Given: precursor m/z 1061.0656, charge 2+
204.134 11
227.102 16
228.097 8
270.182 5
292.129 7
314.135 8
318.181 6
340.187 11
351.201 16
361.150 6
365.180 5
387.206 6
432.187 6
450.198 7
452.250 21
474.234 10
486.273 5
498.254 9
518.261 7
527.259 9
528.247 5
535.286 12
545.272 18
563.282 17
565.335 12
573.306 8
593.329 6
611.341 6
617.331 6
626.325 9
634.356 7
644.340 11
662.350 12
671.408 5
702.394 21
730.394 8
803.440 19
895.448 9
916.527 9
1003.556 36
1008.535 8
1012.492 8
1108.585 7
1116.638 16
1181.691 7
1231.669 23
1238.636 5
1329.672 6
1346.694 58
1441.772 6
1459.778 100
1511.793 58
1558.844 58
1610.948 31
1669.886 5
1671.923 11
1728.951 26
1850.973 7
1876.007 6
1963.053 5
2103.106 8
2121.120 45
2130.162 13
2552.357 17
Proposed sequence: ASSFGLVLDDISLTHLTFGK
Match probability: 99%
Modified residues: none; Formula: C97H153N23O30; Calculated monoisotopic mass: 2120.1154 Da; Backbone bonds with an ion: 17 of 19; From protein: Prohibitin (NEMVEDRAFT_v1g177481, A7RG85); Residues: 158-177; Protein's organism: Nematostella vectensis; Order not fixed by the main ion series: A1-S2, G19-K20
Ions assigned: y2 204.134 | y3 351.201 | y4 452.250 | y5 565.335 | y6 702.394 | y7 803.440 | y8 916.527 | y9 1003.556 | y10 1116.638 | y11 1231.669 | y12 1346.694 | y13 1459.778 | y13++ 730.394 | y14 1558.844 | y15 1671.923 | y16 1728.951 | y17 1876.007 | y18 1963.053 | b5 450.198 | b6 563.282 | b7 662.350 | b16 1669.886 | y12-NH3 1329.672 | y13-H2O 1441.772 | b3-H2O 228.097 | b5-H2O 432.187 | b6-H2O 545.272 | b7-H2O 644.340 | a6 535.286 | a7 634.356 | p 2121.120 | internal-GLV 270.182 | internal-SFG 292.129 | internal-FGL 318.181

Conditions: Organism of origin: Nematostella vectensis. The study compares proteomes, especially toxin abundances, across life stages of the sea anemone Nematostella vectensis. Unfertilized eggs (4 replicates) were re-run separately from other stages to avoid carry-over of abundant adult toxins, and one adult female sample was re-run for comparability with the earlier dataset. The proteins had been digested by trypsin. Recorded on Q Exactive. Fragment m/z values are singly charged equivalents where a charge could be assigned, and as recorded otherwise.